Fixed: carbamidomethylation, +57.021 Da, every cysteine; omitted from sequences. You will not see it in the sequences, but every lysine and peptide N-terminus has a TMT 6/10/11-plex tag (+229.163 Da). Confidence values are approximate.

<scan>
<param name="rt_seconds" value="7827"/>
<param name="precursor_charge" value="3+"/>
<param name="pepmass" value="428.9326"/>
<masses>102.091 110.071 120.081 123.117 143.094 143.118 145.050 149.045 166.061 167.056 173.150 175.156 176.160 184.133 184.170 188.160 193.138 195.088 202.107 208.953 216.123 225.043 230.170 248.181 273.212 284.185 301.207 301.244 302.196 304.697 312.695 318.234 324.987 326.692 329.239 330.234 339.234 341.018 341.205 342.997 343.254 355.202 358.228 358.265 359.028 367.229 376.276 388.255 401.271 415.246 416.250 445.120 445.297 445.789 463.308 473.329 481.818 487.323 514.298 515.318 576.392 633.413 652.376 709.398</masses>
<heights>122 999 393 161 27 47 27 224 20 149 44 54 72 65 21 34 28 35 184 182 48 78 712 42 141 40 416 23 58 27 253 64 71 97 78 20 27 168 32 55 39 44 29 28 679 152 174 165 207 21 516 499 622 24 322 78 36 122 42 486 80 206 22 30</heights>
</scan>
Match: WVHGLSK
Posterior probability: 99%
PTMs: only the fixed ones; Chemical formula: C55[13C]8H99N13[15N]2O13; Bond coverage: 6 of 6; Residues whose order the peaks leave open: none
Peak labels: 110.071 (immonium H), 230.170 (tag ion), 326.692 (b3++), 355.202 (b4++), 358.265 (y1-H2O), 376.276 (y1), 388.255 (a1), 416.250 (b1), 445.297 (y2-H2O), 463.308 (y2), 487.323 (a2), 515.318 (b2), 576.392 (y3), 633.413 (y4), 652.376 (b3), 709.398 (b4)

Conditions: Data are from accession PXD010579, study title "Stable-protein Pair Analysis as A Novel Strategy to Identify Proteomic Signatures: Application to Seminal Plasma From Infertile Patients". Sample from Homo sapiens. Proteolysis: trypsin. Instrument = LTQ Orbitrap Velos; fragmentation = HCD.